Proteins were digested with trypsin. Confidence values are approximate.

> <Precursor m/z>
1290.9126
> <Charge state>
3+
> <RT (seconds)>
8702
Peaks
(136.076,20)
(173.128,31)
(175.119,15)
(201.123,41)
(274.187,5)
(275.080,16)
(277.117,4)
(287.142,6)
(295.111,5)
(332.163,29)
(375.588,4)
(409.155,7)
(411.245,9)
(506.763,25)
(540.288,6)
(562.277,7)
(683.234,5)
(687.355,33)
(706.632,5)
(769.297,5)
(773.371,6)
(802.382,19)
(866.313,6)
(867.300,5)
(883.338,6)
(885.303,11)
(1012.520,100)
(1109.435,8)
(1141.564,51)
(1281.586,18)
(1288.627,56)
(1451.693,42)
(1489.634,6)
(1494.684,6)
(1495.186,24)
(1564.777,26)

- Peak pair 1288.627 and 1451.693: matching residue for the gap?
  The gap is 163.066, which matches tyrosine (Y), residue mass 163.063.

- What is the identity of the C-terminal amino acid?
  R = arginine.

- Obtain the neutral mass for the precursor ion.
  3869.716 Da, obtained as 3 × (m/z − 1.00728).

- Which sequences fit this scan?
  - SIMYNC(cam)NPETVSTDYDTSDILYFEPIDFEHVR (0.99)

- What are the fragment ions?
  y8: 1012.520
y10: 1288.627
y9: 1141.564
y11: 1451.693
b2: 201.123
y5: 687.355
a2: 173.128
b3: 332.163
y12: 1564.777
y8^2: 506.763
imm. Y: 136.076
y6: 802.382
y21^2: 1281.586
internal NC(cam): 275.080
y1: 175.119
y3: 411.245
b9: 1109.435
y9-18^2: 562.277
internal MYN: 409.155
y4: 540.288
b7: 883.338
b7-17: 866.313
y25^2: 1494.684
b6: 769.297
internal MY: 295.111
y2: 274.187
internal FE: 277.117

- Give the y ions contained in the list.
  y1, y2, y3, y4, y5, y6, y8, y9, y10, y11, y12, y21 and y25.

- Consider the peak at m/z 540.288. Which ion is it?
  The annotation at m/z 540.288 is y4, which stands for the last 4 residues (EHVR), charge 1+.